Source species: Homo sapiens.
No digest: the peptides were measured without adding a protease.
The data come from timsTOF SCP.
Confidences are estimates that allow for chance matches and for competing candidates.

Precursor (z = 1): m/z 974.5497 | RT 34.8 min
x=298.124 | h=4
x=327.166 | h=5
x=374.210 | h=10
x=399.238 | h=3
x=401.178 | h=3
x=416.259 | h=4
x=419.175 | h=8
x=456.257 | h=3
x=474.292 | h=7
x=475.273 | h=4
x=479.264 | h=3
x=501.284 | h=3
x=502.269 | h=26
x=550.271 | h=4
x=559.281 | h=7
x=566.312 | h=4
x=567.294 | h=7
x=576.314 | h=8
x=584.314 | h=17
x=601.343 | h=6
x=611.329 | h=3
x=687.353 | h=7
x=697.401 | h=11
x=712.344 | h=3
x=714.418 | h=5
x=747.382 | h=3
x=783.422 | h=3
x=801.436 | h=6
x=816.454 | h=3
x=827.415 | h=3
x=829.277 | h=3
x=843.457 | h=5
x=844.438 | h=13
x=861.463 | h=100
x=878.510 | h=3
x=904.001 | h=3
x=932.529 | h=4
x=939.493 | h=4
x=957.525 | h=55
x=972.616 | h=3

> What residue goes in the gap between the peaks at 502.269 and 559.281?
The gap comes to 57.012. The residue that fits is glycine (G), residue mass 57.021.

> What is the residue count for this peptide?
Its length is 8 residues.

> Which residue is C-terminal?
Leucine or isoleucine (L/I)

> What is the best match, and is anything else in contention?
PYLQGQRL - 99%

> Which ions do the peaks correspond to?
b3 374.210 | y3 416.259 | y4-NH3 456.257 | b4 502.269 | b5 559.281 | y5-NH3 584.314 | y5 601.343 | b6 687.353 | y6-NH3 697.401 | y6 714.418 | b7 843.457 | parent-NH3 957.525

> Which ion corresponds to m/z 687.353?
m/z 687.353: b6, the first 6 residues (PYLQGQ), charge 1+.